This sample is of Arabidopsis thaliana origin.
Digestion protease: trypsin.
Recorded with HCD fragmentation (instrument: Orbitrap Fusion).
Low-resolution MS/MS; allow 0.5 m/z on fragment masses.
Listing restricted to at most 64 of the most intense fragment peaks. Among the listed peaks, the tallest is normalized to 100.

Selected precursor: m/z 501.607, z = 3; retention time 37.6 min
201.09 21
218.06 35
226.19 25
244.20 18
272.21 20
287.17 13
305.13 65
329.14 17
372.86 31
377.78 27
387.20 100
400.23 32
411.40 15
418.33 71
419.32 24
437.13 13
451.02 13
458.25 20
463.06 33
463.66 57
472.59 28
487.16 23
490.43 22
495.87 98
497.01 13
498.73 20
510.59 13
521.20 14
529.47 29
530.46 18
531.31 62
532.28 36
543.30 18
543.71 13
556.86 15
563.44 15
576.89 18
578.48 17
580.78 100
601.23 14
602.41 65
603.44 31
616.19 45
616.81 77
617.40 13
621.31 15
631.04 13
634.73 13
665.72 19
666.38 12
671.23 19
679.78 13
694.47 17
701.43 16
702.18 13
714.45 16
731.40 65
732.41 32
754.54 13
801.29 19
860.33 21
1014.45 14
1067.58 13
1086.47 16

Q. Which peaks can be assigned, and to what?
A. 495.87 = precursor-H2O^3+, 616.81 = y11^2+, 418.33 = y4, 305.13 = y3, 731.40 = y7, 602.41 = y6, 531.31 = y5, 218.06 = y2, 732.41 = y7 isotope, 400.23 = b4, 603.44 = y6 isotope, 377.78 = b7-H2O^2+, 419.32 = y4 isotope, 487.16 = b9^2+ or a5, 860.33 = y8, 201.09 = y2-NH3 or b4^2+, 272.21 = b3, 665.72 = y12^2+, 244.20 = a3, 543.30 = b10^2+ or y10-H2O^2+, 694.47 = y13^2+, 287.17 = y3-H2O

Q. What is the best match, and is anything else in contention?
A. DGVKDKEEALLSAK
How sure: very strong

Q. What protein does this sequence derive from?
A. K(+) efflux antiporter 2, chloroplastic (KEA2, O65272), residues 249 to 262 (shared; other genes: 2).

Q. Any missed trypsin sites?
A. After K4 and K6; 2 in total.

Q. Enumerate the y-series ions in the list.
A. y2, y3, y4, y5, y6, y7, y8, y11, y12 and y13.